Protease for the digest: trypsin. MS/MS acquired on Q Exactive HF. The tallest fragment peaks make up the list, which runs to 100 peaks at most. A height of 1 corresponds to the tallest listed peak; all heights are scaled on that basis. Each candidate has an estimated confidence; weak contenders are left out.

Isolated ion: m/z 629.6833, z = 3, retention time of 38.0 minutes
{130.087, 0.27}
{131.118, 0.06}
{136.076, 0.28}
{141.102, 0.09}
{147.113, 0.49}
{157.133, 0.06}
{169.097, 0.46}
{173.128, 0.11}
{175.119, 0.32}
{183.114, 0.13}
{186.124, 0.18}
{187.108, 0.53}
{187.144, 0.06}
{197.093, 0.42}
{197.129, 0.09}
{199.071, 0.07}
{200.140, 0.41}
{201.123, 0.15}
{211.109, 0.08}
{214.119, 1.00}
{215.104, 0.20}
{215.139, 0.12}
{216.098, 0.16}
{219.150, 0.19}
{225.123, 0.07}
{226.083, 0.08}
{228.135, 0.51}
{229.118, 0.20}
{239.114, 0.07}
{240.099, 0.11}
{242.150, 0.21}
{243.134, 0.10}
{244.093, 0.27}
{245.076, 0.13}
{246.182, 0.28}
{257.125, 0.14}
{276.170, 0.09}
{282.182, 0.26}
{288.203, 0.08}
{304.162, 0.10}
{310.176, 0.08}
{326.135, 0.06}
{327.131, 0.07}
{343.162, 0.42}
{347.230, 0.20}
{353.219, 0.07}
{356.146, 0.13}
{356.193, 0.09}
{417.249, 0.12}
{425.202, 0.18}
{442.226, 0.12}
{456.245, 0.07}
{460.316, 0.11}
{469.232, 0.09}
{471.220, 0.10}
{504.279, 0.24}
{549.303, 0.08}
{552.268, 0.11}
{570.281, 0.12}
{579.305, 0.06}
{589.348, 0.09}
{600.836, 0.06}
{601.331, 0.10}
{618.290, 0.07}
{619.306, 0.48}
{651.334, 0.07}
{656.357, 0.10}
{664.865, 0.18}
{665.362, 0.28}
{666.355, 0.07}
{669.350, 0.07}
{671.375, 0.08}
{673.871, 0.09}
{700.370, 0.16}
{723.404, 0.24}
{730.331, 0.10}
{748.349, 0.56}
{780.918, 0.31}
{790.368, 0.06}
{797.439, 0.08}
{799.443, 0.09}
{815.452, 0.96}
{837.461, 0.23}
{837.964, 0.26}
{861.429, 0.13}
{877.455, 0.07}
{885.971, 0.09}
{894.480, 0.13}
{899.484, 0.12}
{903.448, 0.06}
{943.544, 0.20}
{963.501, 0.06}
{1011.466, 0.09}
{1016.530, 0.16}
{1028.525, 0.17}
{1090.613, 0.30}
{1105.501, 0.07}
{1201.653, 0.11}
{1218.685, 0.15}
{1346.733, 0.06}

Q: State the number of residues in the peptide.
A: Residues: 16.

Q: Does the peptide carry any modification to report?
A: The answer is no.

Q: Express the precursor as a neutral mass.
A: Computed: 1886.028 Da. Method: (m/z − 1.00728) × 3.

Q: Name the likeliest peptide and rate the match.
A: VNLDVQQFKPEELTVK
Est. probability: 0.99

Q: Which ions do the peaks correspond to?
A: 130.087 is y1-17, 147.113 is y1, 186.124 is a2, 197.093 is b2-17, 214.119 is b2, 246.182 is y2, 310.176 is b3-17, 343.162 is internal-NLD, 347.230 is y3, 356.146 is internal-PEE, 356.193 is internal-VQQ, 425.202 is b4-17, 442.226 is b4, 456.245 is internal-LDVQ, 460.316 is y4, 469.232 is internal-PEEL, 471.220 is internal-DVQQ, 570.281 is internal-PEELT, 600.836 is y10-18^2, 601.331 is y10-17^2, 664.865 is y11-18^2, 665.362 is y11-17^2, 669.350 is internal-PEELTV, 673.871 is y11^2, 723.404 is y12^2, 780.918 is y13^2, 797.439 is y7-18, 815.452 is y7, 837.461 is y14^2, 837.964 is y14^2 isotope, 885.971 is y15-17^2, 894.480 is y15^2, 943.544 is y8, 1090.613 is y9, 1201.653 is y10-17, 1218.685 is y10, 1346.733 is y11

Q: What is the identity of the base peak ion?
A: The signal at m/z 214.119 is annotated b2: the first 2 residues (VN), charge 1+.

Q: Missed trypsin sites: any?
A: Count: 0.

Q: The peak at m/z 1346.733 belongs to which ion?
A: The ion y11 gives the peak at m/z 1346.733; it corresponds to the last 11 residues (QQFKPEELTVK), charge 1+.

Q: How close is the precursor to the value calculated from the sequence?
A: Since the calculated m/z is 629.6789, the error works out to +7.0 ppm.